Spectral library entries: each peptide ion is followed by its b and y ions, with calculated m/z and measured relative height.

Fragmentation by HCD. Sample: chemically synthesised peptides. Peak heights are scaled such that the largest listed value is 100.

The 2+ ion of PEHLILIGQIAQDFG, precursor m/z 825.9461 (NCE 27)
223.1077	28	y2
338.1347	13	y3
364.1616	17	b3
408.7525	3	b7++
466.1932	26	y4
477.2456	39	b4
501.2926	39	b9++
537.2303	21	y5
557.8346	19	b10++
590.3297	69	b5
593.3531	13	b11++
650.3144	9	y6
657.3824	10	b12++
703.4138	100	b6
714.8959	64	b13++
788.4301	6	b14++
816.4978	95	b7
835.3945	15	y8
873.5193	13	b8
948.4785	11	y9
1001.5778	62	b9
1061.5626	15	y10
1114.6619	47	b10
1185.6990	43	b11
1313.7576	15	b12
1428.7845	16	b13

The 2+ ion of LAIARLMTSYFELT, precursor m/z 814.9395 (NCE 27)
120.0655	13	y1
185.1284	11	b2
233.1496	40	y2
298.2125	5	b3
362.1922	7	y3
435.7651	2	b8++
479.2811	6	b9++
509.2606	5	y4
525.3508	9	b5
560.8128	17	b10++
634.3470	19	b11++
638.4348	8	b6
698.8683	30	b12++
755.4103	7	b13++
769.4753	39	b7
870.5229	23	b8
957.5550	34	b9
1120.6183	86	b10
1267.6868	41	b11
1331.6664	3	y11
1396.7294	100	b12
1444.7505	3	y12

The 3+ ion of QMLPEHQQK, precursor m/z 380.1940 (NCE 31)
147.1128	13	y1
260.1064	2	b2
270.6481	10	y4++
275.1714	3	y2
335.1694	2	y5++
368.6760	1	b6++
373.1904	1	b3
383.6957	100	y6++
403.2299	7	y3
432.7053	2	b7++
440.2378	11	y7++
496.7346	4	b8++
540.2889	28	y4
669.3315	17	y5
766.3842	20	y6

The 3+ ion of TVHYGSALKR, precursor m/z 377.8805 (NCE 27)
152.1106	1	y2++
175.1190	9	y1
201.1234	8	b2
208.6526	3	y3++
244.1712	3	y4++
287.6872	2	y5++
303.2139	9	y2
316.1979	5	y6++
338.1823	6	b3
397.7296	21	y7++
416.2980	8	y3
466.2591	100	y8++
487.3351	4	y4
501.2456	1	b4
515.7933	3	y9++
558.2671	1	b5
574.3671	3	y5
631.3886	17	y6
645.2991	2	b6
716.3362	1	b7
794.4519	12	y7

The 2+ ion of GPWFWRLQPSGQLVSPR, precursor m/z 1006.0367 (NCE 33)
155.0815	21	b2
175.1190	43	y1
272.1717	27	y2
341.1608	26	b3
359.2037	20	y3
674.3085	15	b5
720.8622	23	b12++
940.5211	100	y9
1068.5796	32	y10
1071.5522	52	b8
1181.6637	55	y11
1652.8696	18	b14
1739.9016	19	b15

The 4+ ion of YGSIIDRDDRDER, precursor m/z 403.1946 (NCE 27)
175.1190	2	y1
221.0921	3	b2
269.1194	1	y6+++
288.1484	6	y4++
304.1616	13	y2
308.1241	1	b3
321.1530	6	y7+++
345.6619	44	y5++
359.4954	1	y8+++
397.1901	3	y9+++
397.8633	1	b10+++
403.1754	1	y6++
419.1885	1	y3
434.8847	4	y10+++
460.7273	1	b8++
463.8954	18	y11+++
481.2259	2	y7++
482.9026	100	y12+++
538.7394	1	y8++
595.2814	1	y9++
596.2913	1	b10++
651.8235	1	y10++

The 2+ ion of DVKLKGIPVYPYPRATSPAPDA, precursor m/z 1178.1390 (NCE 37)
215.1026	13	b2
302.1347	41	y3
343.1976	28	b3
456.2816	100	b4
470.2245	7	y5
584.3766	10	b5
641.3981	53	b6
754.4822	33	b7
982.4952	18	y10
1242.6113	42	y12
1405.6747	8	y13
1601.7958	35	y15

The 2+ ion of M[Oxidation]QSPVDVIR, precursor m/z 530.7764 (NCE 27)
175.1190	11	y1
276.1013	83	b2
288.2030	15	y2
301.1870	1	y5++
349.7134	14	y6++
363.1333	43	b3
387.2714	18	y3
393.2294	4	y7++
457.2587	1	y8++
460.1860	1	b4
502.2984	16	y4
559.2545	2	b5
601.3668	4	y5
674.2814	1	b6
698.4196	100	y6
773.3498	1	b7
785.4516	82	y7
886.4339	1	b8
913.5101	6	y8

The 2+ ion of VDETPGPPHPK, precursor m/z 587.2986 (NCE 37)
147.1128	3	y1
215.1026	42	b2
244.1656	22	y2
288.1686	4	y5++
316.6794	1	y6++
344.1452	17	b3
365.2057	21	y7++
381.2245	6	y3
415.7296	2	y8++
445.1929	4	b4
478.2773	7	y4
575.3300	37	y5
632.3515	24	y6
729.4042	100	y7
830.4519	8	y8
930.4316	1	b9
959.4945	5	y9
1074.5215	6	y10

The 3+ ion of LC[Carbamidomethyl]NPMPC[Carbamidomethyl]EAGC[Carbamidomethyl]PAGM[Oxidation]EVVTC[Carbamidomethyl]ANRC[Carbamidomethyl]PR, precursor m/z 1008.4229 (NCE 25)
274.1220	42	b2
388.1649	31	b3
485.2177	17	b4
517.7346	1	y8++
567.2687	2	y9++
616.2582	22	b5
616.8030	3	y10++
681.3243	1	y11++
783.3527	2	y13++
867.3976	13	y15++
947.4130	4	y16++
975.9237	15	y17++
1011.4423	12	y18++
1073.4213	3	b9
1075.9635	5	y19++
1155.9789	3	y20++
1204.5052	100	y21++
1270.0255	4	y22++
1318.5519	25	y23++
1375.5734	6	y24++
1376.5485	23	b24++

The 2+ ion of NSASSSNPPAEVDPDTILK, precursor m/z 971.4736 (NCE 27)
147.1128	2	y1
202.0822	10	b2
260.1969	5	y2
273.1194	9	b3
360.1514	9	b4
373.2809	2	y3
447.1834	4	b5
474.3286	4	y4
534.2155	3	b6
589.3555	1	y5
599.3217	2	y11++
647.8481	52	y12++
648.2584	9	b7
686.4083	33	y6
704.8696	2	y13++
745.3111	4	b8
791.9016	1	y15++
801.4352	12	y7
835.4176	1	y16++
870.9362	1	y17++
900.5037	7	y8
913.4010	2	b10
914.4521	1	y18++
1029.5463	6	y9
1042.4436	1	b11
1100.5834	3	y10
1141.5120	1	b12
1197.6361	23	y11
1256.5389	1	b13
1294.6890	100	y12
1408.7318	10	y13
1495.7639	6	y14
1582.7959	4	y15
1669.8279	3	y16

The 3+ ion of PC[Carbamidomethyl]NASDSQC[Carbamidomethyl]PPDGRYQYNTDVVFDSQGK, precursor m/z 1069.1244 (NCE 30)
204.1343	39	y2
258.0907	62	b2
332.1928	11	y3
372.1336	47	b3
419.2249	66	y4
443.1707	32	b4
534.2518	35	y5
645.2297	25	b6
681.3203	61	y6
780.3887	29	y7
860.3203	14	b8
879.4570	15	y8
938.9448	21	y16++
994.4840	12	y9
996.4583	12	y17++
1093.5111	100	y19++
1163.9580	16	b20++
1173.5264	12	y20++
1281.0717	19	y22++
1338.5852	11	y23++
1382.1012	9	y24++
1474.6412	14	y26++

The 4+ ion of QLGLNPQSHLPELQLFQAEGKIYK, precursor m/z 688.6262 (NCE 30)
147.1128	61	y1
242.1499	64	b2
299.1714	16	b3
310.1761	32	y2
423.2602	15	y3
468.7611	11	y8++
488.2540	15	b9++
526.2984	9	b5
542.2953	26	y9++
593.3224	26	b11++
598.8373	21	y10++
608.3766	28	y5
657.8437	47	b12++
667.6983	14	y17+++
710.3845	13	y18+++
714.3857	37	b13++
737.4192	62	y6
742.7354	88	y19+++
778.4150	27	b14++
780.7498	26	y20+++
808.4564	100	y7
832.4564	69	y14++
837.4516	38	y22+++
838.4418	31	b8
888.9984	23	y15++
936.5149	64	y8
1001.0438	17	y17++
1083.5834	57	y9
1196.6674	18	y10